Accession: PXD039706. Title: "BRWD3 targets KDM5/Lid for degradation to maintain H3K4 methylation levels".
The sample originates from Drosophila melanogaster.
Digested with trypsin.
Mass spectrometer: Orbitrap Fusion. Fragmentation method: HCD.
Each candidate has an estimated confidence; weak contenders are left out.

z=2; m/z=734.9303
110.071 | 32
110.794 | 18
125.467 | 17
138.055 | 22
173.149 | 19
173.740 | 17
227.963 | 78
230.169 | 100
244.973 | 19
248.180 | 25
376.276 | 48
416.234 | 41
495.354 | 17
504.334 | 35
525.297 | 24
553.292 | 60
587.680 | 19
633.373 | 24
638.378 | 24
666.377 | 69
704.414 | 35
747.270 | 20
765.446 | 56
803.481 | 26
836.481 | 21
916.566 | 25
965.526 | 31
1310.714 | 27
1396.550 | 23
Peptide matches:
1. (tmt)-GEHLVAEGAK(tmt) [99%]
Monoisotopic mass: 1467.8451 Da
Matched intensity: 67%
Bond coverage: 7 of 9
Protein: Probable prefoldin subunit 2 (Pfdn2, Q9VTE5)
Position in protein: 117-126
Measured neutral mass: 1467.846 Da
Order not shown by the fragments: G1-E2, G8-A9
Annotated peaks: 110.071 imm(H), 230.169 cleaved tag, 376.276 y1, 416.234 b2, 504.334 y3, 525.297 a3, 553.292 b3, 633.373 y4, 638.378 a4, 666.377 b4, 704.414 y5, 765.446 b5, 803.481 y6, 836.481 b6, 916.566 y7, 965.526 b7